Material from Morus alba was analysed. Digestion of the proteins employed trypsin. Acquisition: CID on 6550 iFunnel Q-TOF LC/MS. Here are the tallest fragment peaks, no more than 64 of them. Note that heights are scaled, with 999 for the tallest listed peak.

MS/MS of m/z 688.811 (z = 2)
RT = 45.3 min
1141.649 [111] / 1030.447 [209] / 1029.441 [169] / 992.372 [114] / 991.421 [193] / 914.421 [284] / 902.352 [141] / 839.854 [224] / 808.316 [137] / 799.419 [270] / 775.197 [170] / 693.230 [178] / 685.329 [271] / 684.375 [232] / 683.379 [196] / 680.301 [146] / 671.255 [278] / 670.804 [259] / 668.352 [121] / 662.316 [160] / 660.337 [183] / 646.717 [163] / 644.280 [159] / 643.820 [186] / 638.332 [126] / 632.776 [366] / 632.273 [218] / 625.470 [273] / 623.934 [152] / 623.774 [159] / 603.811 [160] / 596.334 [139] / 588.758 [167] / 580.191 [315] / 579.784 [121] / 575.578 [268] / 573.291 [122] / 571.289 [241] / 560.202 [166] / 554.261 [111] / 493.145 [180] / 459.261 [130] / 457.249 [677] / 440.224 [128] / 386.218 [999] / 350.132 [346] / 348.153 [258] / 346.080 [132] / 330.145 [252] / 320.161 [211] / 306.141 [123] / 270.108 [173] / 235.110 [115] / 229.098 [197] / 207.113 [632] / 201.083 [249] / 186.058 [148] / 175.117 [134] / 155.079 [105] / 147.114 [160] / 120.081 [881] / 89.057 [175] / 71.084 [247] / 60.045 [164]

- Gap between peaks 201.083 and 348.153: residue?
  Taking the difference yields 147.070, in agreement with phenylalanine (F), residue mass 147.068.

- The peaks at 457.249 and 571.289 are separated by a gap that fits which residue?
  That is a gap of 114.040, so it matches asparagine (N) (residue mass 114.043).

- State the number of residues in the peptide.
  The peptide has 12 residues.

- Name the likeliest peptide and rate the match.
  1. (+42.01)-ASFDDDLNAPNR, very strong

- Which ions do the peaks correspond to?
  * 175.117 = y1
* 386.218 = y3
* 457.249 = y4
* 571.289 = y5
* 684.375 = y6
* 914.421 = y8
* 1029.441 = y9
* 588.758 = y10++
* 632.273 = y11++
* 201.083 = b2
* 348.153 = b3
* 693.230 = b6
* 440.224 = y4-NH3
* 554.261 = y5-NH3
* 623.774 = y11-NH3++
* 330.145 = b3-H2O
* 560.202 = b5-H2O
* 902.352 = b8-H2O
* 320.161 = a3
* 680.301 = parent-NH3++
* 350.132 = internal SFD
* 60.045 = imm S
* 120.081 = imm F
* 1030.447 = y9 isotope

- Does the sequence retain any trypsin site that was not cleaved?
  Missed sites: 0.

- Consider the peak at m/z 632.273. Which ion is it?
  m/z 632.273 is assigned as y11++, that is, the last 11 residues (SFDDDLNAPNR), charge 2+.

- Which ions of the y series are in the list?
  y1, y3, y4, y5, y6, y8, y9, y10 and y11.